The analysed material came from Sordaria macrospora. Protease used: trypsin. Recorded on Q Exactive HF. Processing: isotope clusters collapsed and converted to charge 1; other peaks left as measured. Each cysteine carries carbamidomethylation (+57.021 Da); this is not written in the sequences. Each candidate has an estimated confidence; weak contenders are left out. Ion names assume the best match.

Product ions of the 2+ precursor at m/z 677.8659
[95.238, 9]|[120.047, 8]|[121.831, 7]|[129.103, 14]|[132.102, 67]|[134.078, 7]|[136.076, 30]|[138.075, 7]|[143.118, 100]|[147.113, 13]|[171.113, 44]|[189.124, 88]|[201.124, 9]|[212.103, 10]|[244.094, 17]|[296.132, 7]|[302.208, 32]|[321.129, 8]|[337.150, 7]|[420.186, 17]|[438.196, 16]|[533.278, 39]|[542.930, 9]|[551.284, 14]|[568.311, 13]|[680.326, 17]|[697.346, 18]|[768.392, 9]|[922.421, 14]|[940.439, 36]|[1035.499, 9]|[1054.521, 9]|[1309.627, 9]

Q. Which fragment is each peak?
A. 132.10 y_1+; 171.11 y_2-H2O+; 189.12 y_2+; 244.09 internal-AGD; 302.21 y_3+; 337.15 b_4-NH3+; 438.20 b_5-NH3+; 551.28 b_6-NH3+; 568.31 b_6+; 680.33 b_7-NH3+; 697.35 b_7+; 768.39 b_8+; 922.42 b_10-H2O+; 940.44 b_10+

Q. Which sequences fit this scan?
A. QPGATLEAGDILGI, 0.99

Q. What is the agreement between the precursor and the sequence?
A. The calculated value is m/z 677.8643, and the resulting error is +2.4 ppm.